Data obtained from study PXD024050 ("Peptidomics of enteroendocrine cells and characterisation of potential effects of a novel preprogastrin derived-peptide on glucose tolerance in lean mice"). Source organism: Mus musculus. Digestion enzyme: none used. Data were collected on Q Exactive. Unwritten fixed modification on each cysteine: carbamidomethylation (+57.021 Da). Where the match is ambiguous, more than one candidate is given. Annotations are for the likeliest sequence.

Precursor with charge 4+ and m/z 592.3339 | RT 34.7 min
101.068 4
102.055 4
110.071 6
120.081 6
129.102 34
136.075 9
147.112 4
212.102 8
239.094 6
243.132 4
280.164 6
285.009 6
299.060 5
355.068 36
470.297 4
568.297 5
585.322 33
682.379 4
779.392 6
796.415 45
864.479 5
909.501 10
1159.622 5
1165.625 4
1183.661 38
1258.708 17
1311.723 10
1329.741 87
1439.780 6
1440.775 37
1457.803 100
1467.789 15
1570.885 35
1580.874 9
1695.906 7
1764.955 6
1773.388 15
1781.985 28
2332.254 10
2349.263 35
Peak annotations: y1 at 147.112, y10 at 1258.708, y11 at 1329.741, y12 at 1457.803, y13 at 1570.885, y15 at 1781.985, b4 at 470.297, b5 at 585.322, b6 at 682.379, b7 at 796.415, b8 at 909.501, y1-H2O at 129.102, y11-H2O at 1311.723, y12-H2O at 1439.780, y12-NH3 at 1440.775, y15-NH3 at 1764.955, b5-NH3 at 568.297, b7-NH3 at 779.392, internal-PN at 212.102, internal-LE at 243.132, imm. E at 102.055
Candidate: KLEVDPNIQAVRTQEKEQIK (90%)
PTMs: none
Formula: C102H176N30O34
Mass error: +4.2 ppm
Share of listed intensity explained: 68%
Bond coverage: 8 of 19
From protein: Keratin, type II cytoskeletal 8 (Krt8, P11679)
Position in protein: 83-102
Species: Mus musculus